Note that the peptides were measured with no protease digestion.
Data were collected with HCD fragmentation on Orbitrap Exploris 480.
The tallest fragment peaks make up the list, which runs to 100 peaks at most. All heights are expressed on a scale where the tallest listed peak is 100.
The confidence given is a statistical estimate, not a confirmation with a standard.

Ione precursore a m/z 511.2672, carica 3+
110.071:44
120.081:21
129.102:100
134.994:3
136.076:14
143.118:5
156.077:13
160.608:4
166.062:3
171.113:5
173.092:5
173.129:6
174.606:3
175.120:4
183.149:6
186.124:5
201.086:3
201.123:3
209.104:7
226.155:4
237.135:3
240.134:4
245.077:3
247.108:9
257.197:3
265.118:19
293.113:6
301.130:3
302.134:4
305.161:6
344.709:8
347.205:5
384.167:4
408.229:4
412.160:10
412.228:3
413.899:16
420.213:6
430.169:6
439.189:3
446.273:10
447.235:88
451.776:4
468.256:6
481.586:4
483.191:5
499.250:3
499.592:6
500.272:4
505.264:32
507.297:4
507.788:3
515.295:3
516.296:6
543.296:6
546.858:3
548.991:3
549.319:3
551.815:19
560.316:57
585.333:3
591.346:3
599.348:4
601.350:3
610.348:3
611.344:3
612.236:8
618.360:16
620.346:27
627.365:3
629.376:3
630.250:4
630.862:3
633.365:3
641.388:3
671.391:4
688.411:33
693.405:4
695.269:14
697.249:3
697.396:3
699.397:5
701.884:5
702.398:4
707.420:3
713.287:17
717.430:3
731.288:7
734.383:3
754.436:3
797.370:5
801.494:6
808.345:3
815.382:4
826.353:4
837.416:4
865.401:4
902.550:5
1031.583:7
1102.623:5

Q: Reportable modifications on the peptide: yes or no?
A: Negative.

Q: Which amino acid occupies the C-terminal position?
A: That is alanine (A).

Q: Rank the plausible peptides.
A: EYHAETIKNVRTA
How sure: 99%
Runners-up: n/a

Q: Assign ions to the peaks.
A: 347.205 -> y3, 446.273 -> y4, 560.316 -> y5, 688.411 -> y6, 344.709 -> y6 2+, 801.494 -> y7, 902.550 -> y8, 451.776 -> y8 2+, 1031.583 -> y9, 516.296 -> y9 2+, 1102.623 -> y10, 551.815 -> y10 2+, 620.346 -> y11 2+, 413.899 -> y11 3+, 701.884 -> y12 2+, 468.256 -> y12 3+, 293.113 -> b2, 430.169 -> b3, 630.250 -> b5, 173.092 -> y2-H2O, 543.296 -> y5-NH3, 671.391 -> y6-NH3, 507.297 -> y9-H2O 2+, 507.788 -> y9-NH3 2+, 611.344 -> y11-H2O 2+, 412.160 -> b3-H2O, 612.236 -> b5-H2O, 713.287 -> b6-H2O, 265.118 -> a2, 505.264 -> prec-H2O 3+, 201.086 -> int. AE, 209.104 -> int. HA, 301.130 -> int. YH, 302.134 -> int. AET, 110.071 -> H immonium, 136.076 -> Y immonium